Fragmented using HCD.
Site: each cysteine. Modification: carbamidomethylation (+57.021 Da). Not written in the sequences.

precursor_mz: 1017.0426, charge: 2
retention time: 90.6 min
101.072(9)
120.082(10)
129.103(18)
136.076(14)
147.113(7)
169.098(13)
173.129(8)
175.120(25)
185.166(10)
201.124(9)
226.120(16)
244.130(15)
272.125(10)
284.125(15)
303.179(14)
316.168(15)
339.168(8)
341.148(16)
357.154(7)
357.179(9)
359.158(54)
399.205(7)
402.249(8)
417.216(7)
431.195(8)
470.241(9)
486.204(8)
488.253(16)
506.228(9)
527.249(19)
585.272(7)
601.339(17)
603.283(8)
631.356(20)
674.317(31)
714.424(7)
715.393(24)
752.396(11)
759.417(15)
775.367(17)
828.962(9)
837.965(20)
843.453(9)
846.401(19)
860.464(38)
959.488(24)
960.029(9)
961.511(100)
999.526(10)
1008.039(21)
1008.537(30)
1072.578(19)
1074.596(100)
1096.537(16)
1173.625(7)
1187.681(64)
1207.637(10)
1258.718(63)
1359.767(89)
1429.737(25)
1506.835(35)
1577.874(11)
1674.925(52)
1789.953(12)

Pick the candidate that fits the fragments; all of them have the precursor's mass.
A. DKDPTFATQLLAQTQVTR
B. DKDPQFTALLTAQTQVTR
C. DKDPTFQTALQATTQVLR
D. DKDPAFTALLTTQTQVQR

D
Compare the matched b and y ions: 10 for A, 9 for B, 8 for C and 26 for D.

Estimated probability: 0.99
Fragment annotation: 101.072 = immonium Q; 120.082 = immonium F; 169.098 = internal-PA; 175.120 = y1; 226.120 = b2-H2O; 244.130 = b2; 284.125 = internal-DPA; 303.179 = y2; 316.168 = internal-PAF; 341.148 = b3-H2O; 359.158 = b3; 402.249 = y3; 417.216 = internal-PAFT; 431.195 = internal-DPAF; 488.253 = internal-PAFTA; 527.249 = b5; 601.339 = internal-PAFTAL; 631.356 = y5; 674.317 = b6; 752.396 = b14²⁺; 759.417 = y6; 775.367 = b7; 828.962 = y15-H2O²⁺; 837.965 = y15²⁺; 846.401 = b8; 860.464 = y7; 959.488 = b9; 961.511 = y8; 1008.039 = parent-H2O²⁺; 1008.537 = parent-NH3²⁺; 1072.578 = b10; 1074.596 = y9; 1173.625 = b11; 1187.681 = y10; 1258.718 = y11; 1359.767 = y12; 1506.835 = y13; 1577.874 = y14; 1674.925 = y15; 1789.953 = y16